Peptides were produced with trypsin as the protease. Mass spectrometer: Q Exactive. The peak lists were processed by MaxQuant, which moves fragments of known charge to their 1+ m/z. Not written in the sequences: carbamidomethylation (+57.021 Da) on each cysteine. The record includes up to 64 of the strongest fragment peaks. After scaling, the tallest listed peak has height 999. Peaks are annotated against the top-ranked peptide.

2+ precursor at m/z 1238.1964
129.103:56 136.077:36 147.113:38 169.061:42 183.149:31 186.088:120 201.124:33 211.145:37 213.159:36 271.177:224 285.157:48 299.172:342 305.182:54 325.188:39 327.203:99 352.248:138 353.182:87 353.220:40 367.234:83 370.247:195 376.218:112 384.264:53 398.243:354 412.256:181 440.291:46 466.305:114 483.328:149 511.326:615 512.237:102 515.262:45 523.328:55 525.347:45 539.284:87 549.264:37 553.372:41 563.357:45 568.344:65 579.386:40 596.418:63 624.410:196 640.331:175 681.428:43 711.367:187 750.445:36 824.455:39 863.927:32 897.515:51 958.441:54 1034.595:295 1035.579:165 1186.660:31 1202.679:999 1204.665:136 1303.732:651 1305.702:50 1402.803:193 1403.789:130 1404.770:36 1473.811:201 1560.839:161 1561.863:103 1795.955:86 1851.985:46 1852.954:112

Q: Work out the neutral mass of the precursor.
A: Evaluating 2 × (m/z − 1.00728) gives 2474.378 Da.

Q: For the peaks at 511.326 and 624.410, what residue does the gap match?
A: The gap comes to 113.084. The residue that fits is leucine or isoleucine (L/I), residue mass 113.084.

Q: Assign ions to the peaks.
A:
129.103  y1-H2O+
136.077  immonium Y
147.113  y1+
183.149  internal PL-CO
186.088  b3+
201.124  internal VT
211.145  internal PL
213.159  internal IV
271.177  a4+
299.172  b4+
305.182  y3+
327.203  internal GGIV
370.247  a5+
376.218  y4+
398.243  b5+
483.328  a6+
511.326  b6+
539.284  y5+
563.357  internal PAPLLA
596.418  a7+
624.410  b7+
640.331  y6+
681.428  b8+
711.367  y7+
750.445  b9-H2O+
824.455  y8+
897.515  b10-H2O+
1034.595  y10+
1202.679  y12+
1303.732  y13+
1402.803  y14+
1851.985  y19+

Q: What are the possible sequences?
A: AGGIVLLGSFSAVTPAPLLATYAGTK
Chance of being right: 99%

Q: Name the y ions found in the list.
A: y1, y3, y4, y5, y6, y7, y8, y10, y12, y13, y14 and y19.

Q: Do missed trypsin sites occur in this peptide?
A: The peptide contains none.